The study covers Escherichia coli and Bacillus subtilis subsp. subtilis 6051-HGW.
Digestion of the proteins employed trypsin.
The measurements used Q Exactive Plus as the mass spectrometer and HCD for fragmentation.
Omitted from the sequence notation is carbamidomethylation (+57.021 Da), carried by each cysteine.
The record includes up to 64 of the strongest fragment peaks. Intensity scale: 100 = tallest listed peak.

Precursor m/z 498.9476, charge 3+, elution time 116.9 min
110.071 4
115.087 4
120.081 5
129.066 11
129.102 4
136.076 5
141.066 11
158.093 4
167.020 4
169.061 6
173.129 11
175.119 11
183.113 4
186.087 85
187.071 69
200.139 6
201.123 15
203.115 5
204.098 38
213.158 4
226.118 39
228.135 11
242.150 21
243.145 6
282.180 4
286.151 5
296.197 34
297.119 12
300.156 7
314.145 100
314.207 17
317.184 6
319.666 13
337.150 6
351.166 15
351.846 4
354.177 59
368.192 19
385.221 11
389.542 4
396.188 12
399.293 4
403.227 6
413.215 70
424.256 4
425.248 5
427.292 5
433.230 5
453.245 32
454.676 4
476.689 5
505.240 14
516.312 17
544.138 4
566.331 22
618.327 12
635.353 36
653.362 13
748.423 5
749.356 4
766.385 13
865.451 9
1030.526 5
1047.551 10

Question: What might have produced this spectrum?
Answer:
1. ANQVPQQVLSLLQG: near certain, 99%

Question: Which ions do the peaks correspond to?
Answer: 158.093 is a2, 169.061 is b2-NH3, 173.129 is internal-LS-CO, 183.113 is internal-LS-H2O, 186.087 is b2, 187.071 is y2-NH3, 200.139 is internal-QV-CO, 201.123 is internal-LS, 204.098 is y2, 213.158 is internal-VL, 226.118 is internal-PQ, 228.135 is internal-QV, 242.150 is internal-LQ, 286.151 is a3, 296.197 is internal-LSL-H2O, 297.119 is b3-NH3, 300.156 is y3-NH3, 314.145 is b3, 314.207 is internal-LSL, 317.184 is y3, 354.177 is internal-PQQ, 385.221 is a4, 396.188 is b4-NH3, 413.215 is b4, 427.292 is internal-LSLL, 453.245 is internal-QVPQ, 566.331 is internal-PQQVL, 653.362 is internal-PQQVLS, 749.356 is b7-NH3, 766.385 is b7, 865.451 is b8, 1047.551 is b10-H2O

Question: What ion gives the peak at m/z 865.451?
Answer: m/z 865.451 represents b8, namely the first 8 residues (ANQVPQQV), charge 1+.